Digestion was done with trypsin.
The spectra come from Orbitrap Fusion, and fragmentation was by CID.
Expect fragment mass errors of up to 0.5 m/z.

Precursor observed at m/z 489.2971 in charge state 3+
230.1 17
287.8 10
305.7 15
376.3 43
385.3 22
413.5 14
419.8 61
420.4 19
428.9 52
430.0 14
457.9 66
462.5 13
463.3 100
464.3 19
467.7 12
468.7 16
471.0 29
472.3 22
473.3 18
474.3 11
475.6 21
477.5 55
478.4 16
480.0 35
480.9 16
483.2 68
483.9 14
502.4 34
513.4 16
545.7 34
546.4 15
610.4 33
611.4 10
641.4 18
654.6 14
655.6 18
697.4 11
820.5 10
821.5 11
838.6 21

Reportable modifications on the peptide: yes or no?
Yes: a TMT 6/10/11-plex tag on the N-terminus and a TMT 6/10/11-plex tag on K9.

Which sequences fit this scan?
* (+229.16)-VALQQSFSK(+229.16), 99%

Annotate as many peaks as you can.
305.7 y3++, 376.3 y1, 385.3 b5++, 413.5 y5++, 419.8 b6-H2O++, 428.9 b6++, 463.3 y2, 464.3 y2 iso1, 477.5 y6++, 483.2 prec-H2O+++, 502.4 b7++, 513.4 b3, 545.7 b8++, 610.4 y3, 611.4 y3 iso1, 641.4 b4, 697.4 y4